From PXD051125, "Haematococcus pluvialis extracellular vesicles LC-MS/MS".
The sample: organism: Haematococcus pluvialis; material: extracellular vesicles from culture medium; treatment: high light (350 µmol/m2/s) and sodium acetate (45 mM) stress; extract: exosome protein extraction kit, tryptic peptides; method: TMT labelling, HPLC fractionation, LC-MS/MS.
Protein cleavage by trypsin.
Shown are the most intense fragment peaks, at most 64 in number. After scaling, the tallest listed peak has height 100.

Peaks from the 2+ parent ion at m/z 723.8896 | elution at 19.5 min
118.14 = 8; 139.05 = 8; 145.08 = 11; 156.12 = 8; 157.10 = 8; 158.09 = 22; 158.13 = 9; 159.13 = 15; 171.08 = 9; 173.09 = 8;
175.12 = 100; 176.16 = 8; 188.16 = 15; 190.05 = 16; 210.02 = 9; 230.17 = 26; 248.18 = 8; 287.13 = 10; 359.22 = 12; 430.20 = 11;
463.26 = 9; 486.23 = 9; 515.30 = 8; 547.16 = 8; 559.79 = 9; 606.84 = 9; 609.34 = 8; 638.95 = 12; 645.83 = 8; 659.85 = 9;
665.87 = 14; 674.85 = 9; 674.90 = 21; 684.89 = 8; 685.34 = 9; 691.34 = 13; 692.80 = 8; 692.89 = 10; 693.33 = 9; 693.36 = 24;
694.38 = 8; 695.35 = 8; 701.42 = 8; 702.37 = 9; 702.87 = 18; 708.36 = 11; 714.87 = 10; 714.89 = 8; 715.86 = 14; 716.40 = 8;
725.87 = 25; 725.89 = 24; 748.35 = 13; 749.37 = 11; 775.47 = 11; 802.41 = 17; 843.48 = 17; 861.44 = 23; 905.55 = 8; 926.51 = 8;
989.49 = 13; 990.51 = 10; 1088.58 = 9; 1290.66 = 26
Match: [TMT6plex]-EVGALGSTQAER, probability 0.99
PTMs: a TMT 6/10/11-plex tag on the N-terminus; Monoisotopic mass: 1445.7677 Da; Error: -2.1 ppm; Matched intensity: 34%; Cleavages seen: 8 of 11; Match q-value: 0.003; From protein: Helicase-associated domain-containing protein (HaLaN_02969, A0A699YFL4); Position in protein: 61-72; Order not fixed by the main ion series: T8-E11
Fragment assignments: 175.12 = y1+, 691.34 = y6+, 748.35 = y7+, 861.44 = y8+, 989.49 = y10+, 1088.58 = y11+, 359.22 = b1+, 515.30 = b3+, 843.48 = b7+, 158.09 = y1-NH3+, 287.13 = y2-NH3+, 486.23 = y4-NH3+, 926.51 = b8-H2O+, 714.89 = parent-H2O++, 230.17 = whole tag